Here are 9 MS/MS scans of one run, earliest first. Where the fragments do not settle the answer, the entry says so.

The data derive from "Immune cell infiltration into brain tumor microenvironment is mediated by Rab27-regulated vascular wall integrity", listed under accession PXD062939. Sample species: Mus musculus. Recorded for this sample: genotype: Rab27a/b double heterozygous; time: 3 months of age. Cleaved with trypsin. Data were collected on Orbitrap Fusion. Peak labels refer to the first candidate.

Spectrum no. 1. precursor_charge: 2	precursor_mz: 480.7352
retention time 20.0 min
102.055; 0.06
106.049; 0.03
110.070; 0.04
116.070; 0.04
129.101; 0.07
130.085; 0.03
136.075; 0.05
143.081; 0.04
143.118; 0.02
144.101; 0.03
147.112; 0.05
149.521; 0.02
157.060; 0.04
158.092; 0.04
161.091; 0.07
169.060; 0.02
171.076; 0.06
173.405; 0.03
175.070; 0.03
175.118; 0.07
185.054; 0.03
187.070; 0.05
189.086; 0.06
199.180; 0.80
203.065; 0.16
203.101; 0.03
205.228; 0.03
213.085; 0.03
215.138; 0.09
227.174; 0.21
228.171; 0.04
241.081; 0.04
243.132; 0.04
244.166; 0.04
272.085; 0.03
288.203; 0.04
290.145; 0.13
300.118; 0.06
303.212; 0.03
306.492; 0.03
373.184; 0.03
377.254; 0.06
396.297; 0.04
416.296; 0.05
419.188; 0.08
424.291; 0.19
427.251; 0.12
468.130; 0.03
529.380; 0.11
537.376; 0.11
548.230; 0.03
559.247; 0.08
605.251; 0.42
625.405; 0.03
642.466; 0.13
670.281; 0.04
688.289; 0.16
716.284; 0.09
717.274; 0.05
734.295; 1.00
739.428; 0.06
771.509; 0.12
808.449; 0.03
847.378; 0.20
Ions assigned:
175.118 y1 +R
290.145 y2 +S[Formyl]
419.188 y3 +E
548.230 y4 +E
605.251 y5 +G
734.295 y6 +E
847.378 y7 +L
227.174 b2 +LL
158.092 y1-NH3
716.284 y6-H2O
717.274 y6-NH3
199.180 a2
169.060 internal EG-H2O
187.070 internal EG
215.138 internal LE-CO
243.132 internal LE
102.055 imm E
Possible peptides: {"LLEGEES[Formyl]R": 0.90}
Mods: formylation on S7

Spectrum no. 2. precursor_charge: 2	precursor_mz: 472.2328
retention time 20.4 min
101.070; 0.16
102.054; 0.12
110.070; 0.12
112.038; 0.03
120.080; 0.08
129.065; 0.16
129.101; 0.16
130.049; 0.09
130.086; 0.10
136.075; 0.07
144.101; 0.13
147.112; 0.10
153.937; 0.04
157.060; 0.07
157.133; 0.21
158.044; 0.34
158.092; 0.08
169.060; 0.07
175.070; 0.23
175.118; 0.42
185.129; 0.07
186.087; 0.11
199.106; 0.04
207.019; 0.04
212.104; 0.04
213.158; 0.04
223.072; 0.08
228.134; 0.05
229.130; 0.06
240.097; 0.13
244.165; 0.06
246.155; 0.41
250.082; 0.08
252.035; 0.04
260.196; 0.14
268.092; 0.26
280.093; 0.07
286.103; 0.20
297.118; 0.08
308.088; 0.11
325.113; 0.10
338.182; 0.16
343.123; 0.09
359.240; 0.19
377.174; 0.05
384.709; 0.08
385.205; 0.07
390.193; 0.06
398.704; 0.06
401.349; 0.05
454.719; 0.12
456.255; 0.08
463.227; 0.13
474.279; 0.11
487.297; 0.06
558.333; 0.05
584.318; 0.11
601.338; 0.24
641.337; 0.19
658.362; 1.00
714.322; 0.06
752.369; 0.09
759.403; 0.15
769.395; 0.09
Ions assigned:
175.118 y1 +R
246.155 y2 +A
359.240 y3 +L
601.338 y5 +QN
658.362 y6 +G
158.044 b1 +[Formyl]-E
286.103 b2 +Q
343.123 b3 +G
158.092 y1-NH3
229.130 y2-NH3
456.255 y4-NH3
584.318 y5-NH3
641.337 y6-NH3
769.395 y7-NH3
385.205 y7-NH3^2+
268.092 b2-H2O
325.113 b3-H2O
130.049 a1
463.227 p-H2O^2+
157.133 internal LA-CO
185.129 internal LA
186.087 internal QG
228.134 internal NL
101.070 imm Q
102.054 imm E
Possible peptides: {"[Formyl]-EQGQNLAR": 0.90}
Mods: formylation on the N-terminus

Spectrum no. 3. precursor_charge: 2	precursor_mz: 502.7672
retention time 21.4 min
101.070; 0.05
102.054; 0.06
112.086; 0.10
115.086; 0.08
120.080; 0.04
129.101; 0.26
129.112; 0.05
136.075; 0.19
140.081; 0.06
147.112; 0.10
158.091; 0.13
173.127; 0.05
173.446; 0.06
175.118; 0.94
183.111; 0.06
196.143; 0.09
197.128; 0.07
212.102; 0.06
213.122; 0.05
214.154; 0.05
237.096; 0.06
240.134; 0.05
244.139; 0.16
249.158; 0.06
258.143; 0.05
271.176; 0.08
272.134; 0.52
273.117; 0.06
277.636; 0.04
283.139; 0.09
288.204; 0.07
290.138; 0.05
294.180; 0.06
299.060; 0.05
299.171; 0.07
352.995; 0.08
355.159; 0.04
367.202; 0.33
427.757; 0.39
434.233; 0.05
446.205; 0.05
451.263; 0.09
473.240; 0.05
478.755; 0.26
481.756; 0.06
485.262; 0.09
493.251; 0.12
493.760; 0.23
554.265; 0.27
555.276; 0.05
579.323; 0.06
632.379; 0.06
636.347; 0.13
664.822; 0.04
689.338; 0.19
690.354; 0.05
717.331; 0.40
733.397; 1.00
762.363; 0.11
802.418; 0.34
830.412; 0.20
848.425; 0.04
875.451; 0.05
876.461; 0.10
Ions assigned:
175.118 y1 +R
288.204 y2 +I
451.263 y3 +Y
579.323 y4 +Q
636.347 y5 +G
733.397 y6 +P
367.202 y6^2+
272.134 b2 +[Formyl]-SR
554.265 b5 +PGQ
277.636 b5^2+
717.331 b6 +Y
830.412 b7 +I
158.091 y1-NH3
271.176 y2-NH3
434.233 y3-NH3
244.139 a2
689.338 a6
802.418 a7
493.760 p-H2O^2+
283.139 internal PGQ
446.205 internal PGQY
101.070 imm Q
112.086 imm R-NH3
129.112 imm R
136.075 imm Y
Possible peptides: {"[Formyl]-SRPGQYIR": 0.50, "S[Formyl]RPGQYIR": 0.35}

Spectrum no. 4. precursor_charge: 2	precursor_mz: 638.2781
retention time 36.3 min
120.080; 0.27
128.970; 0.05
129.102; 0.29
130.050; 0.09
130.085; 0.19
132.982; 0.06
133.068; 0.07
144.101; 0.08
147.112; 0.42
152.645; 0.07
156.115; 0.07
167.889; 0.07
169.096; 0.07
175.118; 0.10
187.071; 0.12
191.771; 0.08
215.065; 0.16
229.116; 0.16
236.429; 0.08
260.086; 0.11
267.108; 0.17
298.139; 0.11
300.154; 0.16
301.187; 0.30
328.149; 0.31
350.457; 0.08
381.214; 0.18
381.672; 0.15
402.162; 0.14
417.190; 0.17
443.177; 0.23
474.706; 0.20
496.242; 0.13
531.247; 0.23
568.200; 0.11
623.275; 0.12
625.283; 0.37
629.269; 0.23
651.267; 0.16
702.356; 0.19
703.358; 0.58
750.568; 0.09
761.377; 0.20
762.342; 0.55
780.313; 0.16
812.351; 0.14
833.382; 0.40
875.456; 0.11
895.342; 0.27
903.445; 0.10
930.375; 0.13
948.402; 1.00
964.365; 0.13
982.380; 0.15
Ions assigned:
147.112 y1 +K
381.214 y3 +SF
496.242 y4 +D
625.283 y5 +E
762.342 y6 +H
381.672 y6^2+
833.382 y7 +A
417.190 y7^2+
948.402 y8 +D
474.706 y8^2+
531.247 y9^2+ +I
215.065 b2 +[Formyl]-GE
328.149 b3 +I
443.177 b4 +D
651.267 b6 +AH
780.313 b7 +E
895.342 b8 +D
982.380 b9 +S
129.102 y1-H2O
130.085 y1-NH3
964.365 b9-H2O
187.071 a2
300.154 a3
623.275 a6
629.269 p-H2O^2+
229.116 internal ID
267.108 internal HE
120.080 imm F
Possible peptides: {"[Formyl]-GEIDAHEDSFK": 0.90}
Mods: formylation on the N-terminus

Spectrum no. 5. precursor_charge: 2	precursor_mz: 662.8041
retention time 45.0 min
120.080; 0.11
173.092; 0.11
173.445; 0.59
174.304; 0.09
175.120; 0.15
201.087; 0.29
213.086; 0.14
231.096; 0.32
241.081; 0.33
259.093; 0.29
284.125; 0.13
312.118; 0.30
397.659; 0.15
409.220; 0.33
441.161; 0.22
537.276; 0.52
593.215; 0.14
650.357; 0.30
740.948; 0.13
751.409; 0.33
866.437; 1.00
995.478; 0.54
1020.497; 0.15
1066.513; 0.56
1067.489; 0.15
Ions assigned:
175.120 y1 +R
409.220 y3 +SF
537.276 y4 +Q
650.357 y5 +L
751.409 y6 +T
866.437 y7 +S[Formyl]
995.478 y8 +E
1066.513 y9 +A
259.093 b2 +EE
241.081 b2-H2O
312.118 b3-H2O
441.161 b4-H2O
231.096 a2
173.092 internal EA-CO
201.087 internal EA
120.080 imm F
Possible peptides: {"EEAES[Formyl]TLQSFR": 0.90}
Mods: formylation on S5

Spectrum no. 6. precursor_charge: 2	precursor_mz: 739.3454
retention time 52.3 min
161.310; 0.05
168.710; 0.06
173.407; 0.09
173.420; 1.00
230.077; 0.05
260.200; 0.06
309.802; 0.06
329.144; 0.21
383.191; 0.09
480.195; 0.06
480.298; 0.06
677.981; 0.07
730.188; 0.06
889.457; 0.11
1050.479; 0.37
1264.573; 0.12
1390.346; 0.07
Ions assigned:
260.200 y2 +IK
889.457 y8
1050.479 y9 +C[+58.0055]
1264.573 y11 +DV
329.144 b3 +VND
Possible peptides: {"VNDVC[+58.0055]TN[+0.9840]GQDLIK": 0.80}

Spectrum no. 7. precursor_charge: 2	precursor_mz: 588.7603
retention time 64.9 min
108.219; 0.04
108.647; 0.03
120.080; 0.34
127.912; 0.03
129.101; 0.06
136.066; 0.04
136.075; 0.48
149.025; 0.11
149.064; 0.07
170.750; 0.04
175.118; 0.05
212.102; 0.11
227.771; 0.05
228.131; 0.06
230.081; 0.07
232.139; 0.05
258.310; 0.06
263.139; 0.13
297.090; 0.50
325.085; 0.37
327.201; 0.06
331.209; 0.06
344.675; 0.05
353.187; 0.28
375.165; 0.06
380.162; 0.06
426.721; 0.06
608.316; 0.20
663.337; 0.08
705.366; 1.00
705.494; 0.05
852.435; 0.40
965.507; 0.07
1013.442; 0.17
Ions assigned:
175.118 y1 +R
232.139 y2 +G
331.209 y3 +V
608.316 y5 +NY
705.366 y6 +P
353.187 y6^2+
852.435 y7 +F
426.721 y7^2+
1013.442 y8 +C[+58.0055]
325.085 b2 +YC[+58.0055]
344.675 y6-NH3^2+
297.090 a2
212.102 internal PN
263.139 internal YV
375.165 internal PNY
120.080 imm F
136.075 imm Y
Possible peptides: {"YC[+58.0055]FPNYVGR": 0.90}

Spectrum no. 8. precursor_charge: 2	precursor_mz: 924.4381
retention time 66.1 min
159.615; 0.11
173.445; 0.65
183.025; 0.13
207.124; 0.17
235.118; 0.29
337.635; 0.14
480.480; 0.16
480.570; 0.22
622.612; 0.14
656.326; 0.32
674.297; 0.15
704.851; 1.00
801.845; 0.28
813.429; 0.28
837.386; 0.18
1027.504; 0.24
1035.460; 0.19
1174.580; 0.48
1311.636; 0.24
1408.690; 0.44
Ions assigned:
813.429 y8
1027.504 y10 +DV
1174.580 y11 +F
1311.636 y12 +H
656.326 y12^2+
1408.690 y13 +P
704.851 y13^2+
674.297 b5
1035.460 b8 +FDV
801.845 b14^2+
207.124 internal PH-CO
235.118 internal PH
Possible peptides: {"[Formyl]-TYFPHFDVSHGSAQVK": 0.40}

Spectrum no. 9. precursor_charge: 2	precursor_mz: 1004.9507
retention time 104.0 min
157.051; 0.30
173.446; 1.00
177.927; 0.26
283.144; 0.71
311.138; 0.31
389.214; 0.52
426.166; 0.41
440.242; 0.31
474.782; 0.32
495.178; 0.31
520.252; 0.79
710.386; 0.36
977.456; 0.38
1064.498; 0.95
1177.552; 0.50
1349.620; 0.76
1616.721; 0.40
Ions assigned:
389.214 y4
520.252 y5 +M
977.456 y10
1064.498 y11 +S
1349.620 y14 +GDL
311.138 b2 +YF
426.166 b3 +D
495.178 b4-H2O
283.144 a2
Possible peptides: {"YFDSFGDLSSAS[Formyl]AIMGNAK": 0.20, "YFDSFGDLSS[Formyl]ASAIMGNAK": 0.20}